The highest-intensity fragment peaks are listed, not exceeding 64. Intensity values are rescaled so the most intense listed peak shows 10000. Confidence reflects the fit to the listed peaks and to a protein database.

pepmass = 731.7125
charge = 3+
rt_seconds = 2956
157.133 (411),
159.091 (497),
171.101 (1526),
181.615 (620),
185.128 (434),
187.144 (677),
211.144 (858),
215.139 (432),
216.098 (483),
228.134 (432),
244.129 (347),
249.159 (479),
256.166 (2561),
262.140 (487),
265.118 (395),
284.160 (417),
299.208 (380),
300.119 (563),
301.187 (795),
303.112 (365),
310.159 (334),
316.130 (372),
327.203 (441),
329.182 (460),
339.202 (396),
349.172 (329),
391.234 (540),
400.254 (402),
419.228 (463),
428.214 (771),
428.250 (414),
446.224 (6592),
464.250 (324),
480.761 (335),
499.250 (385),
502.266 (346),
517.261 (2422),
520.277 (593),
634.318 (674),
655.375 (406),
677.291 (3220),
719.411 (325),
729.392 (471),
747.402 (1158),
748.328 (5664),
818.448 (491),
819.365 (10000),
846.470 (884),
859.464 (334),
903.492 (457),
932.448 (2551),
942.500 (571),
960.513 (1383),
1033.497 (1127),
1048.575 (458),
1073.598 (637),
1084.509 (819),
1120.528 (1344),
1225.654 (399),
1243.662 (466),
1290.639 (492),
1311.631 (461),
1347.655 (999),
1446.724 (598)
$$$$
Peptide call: AALYTGGIVGGLSTIAAC[Carbamidomethyl]APSDK [99%]
Calculated mass: 2192.1147 Da
Intensity explained: 82%
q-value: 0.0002
Taxon: Drosophila melanogaster
Order not shown by the fragments: A1-L3, D22-K23
Peaks accounted for: 262.140 (y2); 349.172 (y3); 446.224 (y4); 517.261 (y5); 677.291 (y6); 748.328 (y7); 819.365 (y8); 932.448 (y9); 1033.497 (y10); 1120.528 (y11); 1290.639 (y13); 1347.655 (y14); 1446.724 (y15); 256.166 (b3); 419.228 (b4); 520.277 (b5); 634.318 (b7); 747.402 (b8); 846.470 (b9); 903.492 (b10); 960.513 (b11); 1073.598 (b12); 244.129 (y2-H2O); 428.214 (y4-H2O); 499.250 (y5-H2O); 502.266 (b5-H2O); 729.392 (b8-H2O); 942.500 (b11-H2O); 1243.662 (b14-H2O); 391.234 (a4); 719.411 (a8); 157.133 (int(AL-CO)); 185.128 (int(AL)); 187.144 (int(TI-CO)); 215.139 (int(TI)); 216.098 (int(TGG)); 228.134 (int(GGI)); 265.118 (int(YT)); 300.119 (int(PSD)); 303.112 (int(AAC[Carbamidomethyl])); 327.203 (int(GGIV)); 329.182 (int(TGGI))

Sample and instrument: Species: Drosophila melanogaster. Sample conditions: material: ovary; extract: streptavidin-enriched biotinylated peptides. The enzyme used for digestion was trypsin. The instrument in this experiment was Orbitrap Eclipse; ions were fragmented by HCD.